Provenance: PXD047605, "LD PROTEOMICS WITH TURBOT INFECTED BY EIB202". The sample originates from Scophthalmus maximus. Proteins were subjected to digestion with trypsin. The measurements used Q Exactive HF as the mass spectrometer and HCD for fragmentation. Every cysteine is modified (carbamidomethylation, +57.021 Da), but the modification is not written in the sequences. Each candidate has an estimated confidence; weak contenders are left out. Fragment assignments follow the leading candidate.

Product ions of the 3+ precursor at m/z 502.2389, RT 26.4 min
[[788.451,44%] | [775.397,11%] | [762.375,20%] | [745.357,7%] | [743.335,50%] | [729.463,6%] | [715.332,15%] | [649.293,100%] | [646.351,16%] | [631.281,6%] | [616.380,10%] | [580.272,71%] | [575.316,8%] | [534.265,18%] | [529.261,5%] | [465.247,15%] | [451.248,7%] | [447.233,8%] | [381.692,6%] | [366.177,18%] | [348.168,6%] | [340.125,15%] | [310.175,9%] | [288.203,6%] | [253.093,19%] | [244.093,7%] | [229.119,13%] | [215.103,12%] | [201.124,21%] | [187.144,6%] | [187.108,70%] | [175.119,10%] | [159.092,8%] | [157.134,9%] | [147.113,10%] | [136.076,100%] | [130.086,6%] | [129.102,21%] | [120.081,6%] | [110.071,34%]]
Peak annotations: 147.113 (y1 +K); 310.175 (y2 +Y); 447.233 (y3 +H); 534.265 (y4 +S); 649.293 (y5 +N(+0.98)); 762.375 (y6 +I); 381.692 (y6²⁺); 253.093 (b2 +HD); 366.177 (b3 +L); 465.247 (b4 +V); 580.272 (b5 +D); 743.335 (b6 +Y); 129.102 (y1-H2O); 130.086 (y1-NH3); 631.281 (y5-H2O); 745.357 (y6-NH3); 348.168 (b3-H2O); 187.108 (internal VD-CO); 201.124 (internal DL-CO); 215.103 (internal VD); 229.119 (internal DL); 340.125 (internal N(+0.98)SH); 110.071 (immonium H); 136.076 (immonium Y)
Candidate sequences:
1) HDLVDYIN(+0.98)SHYK | confident, 99%
Mods: deamidation on N8
Formula: C68H97N17O22
Bonds covered: 10 of 11
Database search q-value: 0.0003
Stretches of unproven order: H1-D2